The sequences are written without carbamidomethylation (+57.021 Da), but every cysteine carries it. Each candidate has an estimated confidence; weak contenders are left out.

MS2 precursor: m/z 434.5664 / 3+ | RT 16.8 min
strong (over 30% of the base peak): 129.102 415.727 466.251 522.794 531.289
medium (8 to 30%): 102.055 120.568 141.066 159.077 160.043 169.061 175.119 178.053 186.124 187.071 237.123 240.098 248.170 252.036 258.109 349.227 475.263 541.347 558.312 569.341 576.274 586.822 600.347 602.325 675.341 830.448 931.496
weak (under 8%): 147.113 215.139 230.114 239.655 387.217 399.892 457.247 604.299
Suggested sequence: (+42.01)-SGALTGGGKPTTGR
Confidence in the match: 80%
Close rivals: none found
Ions assigned:
a1: 102.055
a2: 159.077
b2-H2O: 169.061
y1: 175.119
internal GK: 186.124
b2: 187.071
internal LT: 215.139
a3: 230.114
b3-H2O: 240.098
b3: 258.109
y8++: 387.217
y9++: 415.727
y10-H2O++: 457.247
y10++: 466.251
y11++: 522.794
y5: 531.289
y12++: 558.312
y13++: 586.822
y9: 830.448
y10: 931.496

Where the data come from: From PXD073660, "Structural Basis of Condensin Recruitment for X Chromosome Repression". Species sampled: Caenorhabditis elegans. Proteolysis was carried out with trypsin. What were the spectra measured on? Orbitrap Ascend.